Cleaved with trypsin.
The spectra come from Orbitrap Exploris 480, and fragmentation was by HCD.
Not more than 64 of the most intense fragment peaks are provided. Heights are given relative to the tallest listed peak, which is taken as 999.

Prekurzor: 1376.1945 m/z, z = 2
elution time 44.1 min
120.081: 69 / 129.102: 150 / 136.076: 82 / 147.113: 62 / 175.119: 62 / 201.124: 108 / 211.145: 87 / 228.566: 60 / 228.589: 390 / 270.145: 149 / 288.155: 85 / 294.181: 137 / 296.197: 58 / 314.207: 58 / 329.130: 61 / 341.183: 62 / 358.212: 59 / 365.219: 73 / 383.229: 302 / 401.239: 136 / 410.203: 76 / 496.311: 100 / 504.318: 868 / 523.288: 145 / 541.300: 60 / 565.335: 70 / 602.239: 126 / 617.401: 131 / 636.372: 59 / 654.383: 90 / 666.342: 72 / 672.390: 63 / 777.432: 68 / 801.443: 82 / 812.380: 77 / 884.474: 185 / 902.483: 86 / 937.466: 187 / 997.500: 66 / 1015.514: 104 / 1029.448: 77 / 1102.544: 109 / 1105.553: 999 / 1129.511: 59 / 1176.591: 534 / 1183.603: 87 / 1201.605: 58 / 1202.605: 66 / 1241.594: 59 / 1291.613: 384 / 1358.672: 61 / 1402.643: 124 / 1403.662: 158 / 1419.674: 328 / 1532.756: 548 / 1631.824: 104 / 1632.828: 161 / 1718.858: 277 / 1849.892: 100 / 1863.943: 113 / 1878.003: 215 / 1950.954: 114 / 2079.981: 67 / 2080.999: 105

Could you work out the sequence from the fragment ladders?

The uncharged mass of the precursor at m/z 1376.1945 (2+) is 2750.374 Da.

y ions in order from the C-terminus, measured from water plus a proton (19.018):
y1 147.113: +128.095 = K
y2 294.181: +147.068 = F
y4 504.318: +210.137 = a gap that may be L/I + P (this step gives no order)
y5 617.401: +113.083 = L/I
y6 777.432: +160.031 = C(+57.02)
y7 937.466: +160.034 = C(+57.02)
y9 1105.553: +168.087 = a gap that may be A + P (this step gives no order)
y10 1176.591: +71.038 = A
y11 1291.613: +115.022 = D
y12 1419.674: +128.061 = Q
y13 1532.756: +113.082 = L/I
y14 1631.824: +99.068 = V
y15 1718.858: +87.034 = S
y16 1849.892: +131.034 = M
y17 1950.954: +101.062 = T
y18 2079.981: +129.027 = E
MH+ - last y ion: 671.40 = a gap, left open

b series, N-terminal residue first, counted from a proton (1.007):
b2 201.124: +200.117 = a gap that may be L/I + S, or T + V (this step gives no order)
b3 288.155: +87.031 = S
b4 401.239: +113.084 = L/I
b(n) 672.390: +271.151 = a gap, left open
b(n) 801.443: +129.053 = E
b(n) 902.483: +101.040 = T

These singly charged ions give only part of the sequence: [gap 200.117]SL[gap 271.151]ETMSVLQDA[gap 168.087]C[Carbamidomethyl]C[Carbamidomethyl]L[gap 210.137]FK. L is written for L/I.

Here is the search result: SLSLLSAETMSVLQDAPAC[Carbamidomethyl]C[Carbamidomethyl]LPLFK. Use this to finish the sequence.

200.117 = SL (calculated 200.116)
271.151 = LSA (calculated 271.153)
168.087 = PA (calculated 168.090)
210.137 = PL (calculated 210.137)
Its calculated mass is 2750.369 Da, and the precursor gives 2750.374.

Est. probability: 0.99
Ion assignments: 120.081 = F immonium, 129.102 = y1-H2O+, 147.113 = y1+, 201.124 = b2+, 211.145 = int(LP), 270.145 = b3-H2O+, 288.155 = b3+, 294.181 = y2+, 296.197 = int(LSL-H2O), 314.207 = int(LSL), 329.130 = int(PAC[Carbamidomethyl]), 358.212 = int(PLF), 383.229 = b4-H2O+, 401.239 = b4+, 496.311 = b5-H2O+, 504.318 = y4+, 602.239 = int(PAC[Carbamidomethyl]C[Carbamidomethyl]L), 617.401 = y5+, 654.383 = b7-H2O+, 672.390 = b7+, 777.432 = y6+, 801.443 = b8+, 884.474 = b9-H2O+, 902.483 = b9+, 937.466 = y7+, 1015.514 = b10-H2O+, 1102.544 = b11-H2O+, 1105.553 = y9+, 1176.591 = y10+, 1201.605 = b12-H2O+, 1202.605 = b12-H2O+ 13C, 1291.613 = y11+, 1402.643 = y12-NH3+, 1419.674 = y12+, 1532.756 = y13+, 1631.824 = y14+, 1632.828 = y14+ 13C, 1718.858 = y15+, 1849.892 = y16+, 1950.954 = y17+, 2079.981 = y18+, 2080.999 = y18+ 13C